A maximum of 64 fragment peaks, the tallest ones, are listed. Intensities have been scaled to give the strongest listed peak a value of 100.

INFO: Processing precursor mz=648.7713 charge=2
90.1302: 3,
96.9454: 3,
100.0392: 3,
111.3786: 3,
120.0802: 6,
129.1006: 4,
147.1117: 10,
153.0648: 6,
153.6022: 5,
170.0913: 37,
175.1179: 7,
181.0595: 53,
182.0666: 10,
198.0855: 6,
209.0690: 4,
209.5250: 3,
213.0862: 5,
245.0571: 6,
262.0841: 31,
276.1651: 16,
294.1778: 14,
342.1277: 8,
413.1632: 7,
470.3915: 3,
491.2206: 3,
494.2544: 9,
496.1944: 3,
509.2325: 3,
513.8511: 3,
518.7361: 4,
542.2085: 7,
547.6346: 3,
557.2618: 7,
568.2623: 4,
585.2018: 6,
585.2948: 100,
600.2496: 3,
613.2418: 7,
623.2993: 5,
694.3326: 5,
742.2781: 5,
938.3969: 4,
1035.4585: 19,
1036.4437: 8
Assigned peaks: b2 = 262.0841, y9 = 1035.4585, y2 = 294.1778, y1 = 147.1117, y4 = 494.2544, int(PDE) = 342.1277, int(PDEAEA) = 613.2418, int(PDEA) = 413.1632, b2-CH4SO = 198.0855, immonium F = 120.0802, b5-H2O = 585.2018, b2-NH3 = 245.0571, y6 = 694.3326, y5 = 623.2993, y8 = 938.3969, y1-H2O = 129.1006, y9-H2O++ = 509.2325
Proposed sequence: NM[Oxidation]PDEAEAEFK
Match confidence: secure, 99%
Close rivals: n/a
Modified residues: oxidation on M2
Elemental formula: C54H81N13O22S
Calculated mass: 1295.5340 Da
Matched intensity: 32%
Cleavages seen: 7 of 10
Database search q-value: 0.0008
Order taken from the database: N1-M2, D4-E5, A8-E9

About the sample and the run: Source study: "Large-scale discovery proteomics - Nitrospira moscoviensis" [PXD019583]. Material from Nitrospira moscoviensis was analysed. Conditions of this sample: run type: fraction series; strain: M-1; genome: NZ_CP011801.1; material: cells; medium: NOB mineral salts medium with nitrite; setting: membrane bioreactor, steady state; extract: soluble protein fraction, high pH reversed-phase fractionated; fraction: high pH fraction 1. Proteolytic enzyme: trypsin. Data were collected on Q Exactive.